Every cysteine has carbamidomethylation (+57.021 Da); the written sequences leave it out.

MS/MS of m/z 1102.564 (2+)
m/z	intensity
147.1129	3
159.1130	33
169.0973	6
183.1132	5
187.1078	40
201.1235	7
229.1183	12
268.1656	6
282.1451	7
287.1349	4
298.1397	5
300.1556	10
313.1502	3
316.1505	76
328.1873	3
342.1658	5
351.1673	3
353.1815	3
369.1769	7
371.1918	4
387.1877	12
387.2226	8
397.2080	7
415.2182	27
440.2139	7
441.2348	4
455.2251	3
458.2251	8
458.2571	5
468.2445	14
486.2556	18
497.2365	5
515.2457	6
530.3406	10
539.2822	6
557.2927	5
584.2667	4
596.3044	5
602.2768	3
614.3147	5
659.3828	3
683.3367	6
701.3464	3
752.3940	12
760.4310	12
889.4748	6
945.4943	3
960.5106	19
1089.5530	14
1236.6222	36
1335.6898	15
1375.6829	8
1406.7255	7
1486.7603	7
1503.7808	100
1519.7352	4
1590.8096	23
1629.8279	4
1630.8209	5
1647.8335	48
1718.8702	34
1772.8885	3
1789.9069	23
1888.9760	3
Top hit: SVEVAAGSPAVFEAETERAGVK
ID confidence: high
Chemical formula: C95H154N26O34 | Calculated mass: 2203.1121 Da | Protein match: Myosin-binding protein C, cardiac-type (MYBPC3, Q14896) | Residues: 18-39 | Protein's organism: Homo sapiens | Neutral mass: 2203.113 Da | Residues whose order the peaks leave open: S1-V2, R18-V21
Labelled peaks:
ion	m/z
y1	147.11
a2	159.11
b2-H2O	169.10
b2	187.11
VE-CO internal	201.12
VE internal	229.12
PAV internal	268.17
EVA-H2O internal	282.15
AAGS internal	287.13
b3-H2O	298.14
EVA internal	300.16
AGSP internal	313.15
b3	316.15
VEV internal	328.19
EVAA internal	371.19
a4	387.22
b4-H2O	397.21
b4	415.22
a5	458.26
b5-H2O	468.24
b5	486.26
y5	530.34
b6-H2O	539.28
b6	557.29
b7-H2O	596.30
b7	614.31
y6	659.38
b8-H2O	683.34
b8	701.35
y14++	752.39
y7	760.43
y8	889.47
y9	960.51
y10	1089.55
y11	1236.62
y12	1335.69
y13	1406.73
y14-NH3	1486.76
y14	1503.78
y15	1590.81
y16-H2O	1629.83
y16-NH3	1630.82
y16	1647.83
y17	1718.87
y18-NH3	1772.89
y18	1789.91
y19	1888.98

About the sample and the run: Source organism: Homo sapiens. Sample conditions: clinical group: histologically normal; time: fetal; material: heart; extract: basic reversed-phase peptide fractionation; method: basic reversed-phase fractionation, LTQ Orbitrap Elite; fraction: 22. Enzyme used for proteolysis: trypsin. Precursor fragmentation: HCD.